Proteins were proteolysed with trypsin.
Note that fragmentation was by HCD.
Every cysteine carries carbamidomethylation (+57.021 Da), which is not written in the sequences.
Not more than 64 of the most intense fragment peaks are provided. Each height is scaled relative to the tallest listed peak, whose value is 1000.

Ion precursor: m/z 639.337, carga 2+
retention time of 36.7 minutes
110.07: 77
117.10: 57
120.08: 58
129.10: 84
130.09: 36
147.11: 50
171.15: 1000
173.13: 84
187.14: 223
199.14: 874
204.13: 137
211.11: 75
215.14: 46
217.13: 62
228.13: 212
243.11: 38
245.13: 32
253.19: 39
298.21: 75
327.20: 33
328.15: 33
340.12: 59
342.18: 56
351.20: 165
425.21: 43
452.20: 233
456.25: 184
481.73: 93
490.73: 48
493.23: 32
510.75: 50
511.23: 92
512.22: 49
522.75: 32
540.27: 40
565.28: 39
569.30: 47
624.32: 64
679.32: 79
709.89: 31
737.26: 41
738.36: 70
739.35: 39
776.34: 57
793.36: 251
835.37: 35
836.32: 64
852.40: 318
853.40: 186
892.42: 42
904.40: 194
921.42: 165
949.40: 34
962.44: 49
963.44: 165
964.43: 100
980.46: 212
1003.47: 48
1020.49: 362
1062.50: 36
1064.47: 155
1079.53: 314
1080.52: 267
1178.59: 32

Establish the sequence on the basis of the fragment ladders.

Precursor m/z = 639.337, charge = 2+, neutral mass = 1276.659 Da.

y ladder, read from the C-terminal end, beginning with water plus a proton (19.018):
y1 147.11: +128.09 = K
y2 204.13: +57.02 = G
y3 351.20: +147.07 = F
y4 511.23: +160.03 = C(+57.02)
y5 624.32: +113.09 = L/I
y6 738.36: +114.04 = N
y7 852.40: +114.04 = N
y8 980.46: +128.06 = Q
y9 1079.53: +99.07 = V
y10 1178.59: +99.06 = V
Mass difference, last y ion to MH+: 99.08 = V

b-ion ladder, read starting at the N-terminus, from a single proton (1.007):
b2 199.14: +198.13 = maybe V + V
b3 298.21: +99.07 = V

Matched peptide: VVVQNNLCFGK. Calculated mass: 1276.660 Da. The ladders do not distinguish L from I.

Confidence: very strong
Labelled peaks: 120.08 F immonium, 129.10 y1-H2O, 130.09 y1-NH3, 147.11 y1, 171.15 a2, 199.14 b2, 204.13 y2, 228.13 int VQ, 243.11 int QN, 298.21 b3, 327.20 int VVQ, 342.18 int VQN, 351.20 y3, 490.73 y8++, 511.23 y4, 540.27 y9++, 624.32 y5, 738.36 y6, 835.37 y7-NH3, 852.40 y7, 963.44 y8-NH3, 980.46 y8, 1062.50 y9-NH3, 1079.53 y9, 1178.59 y10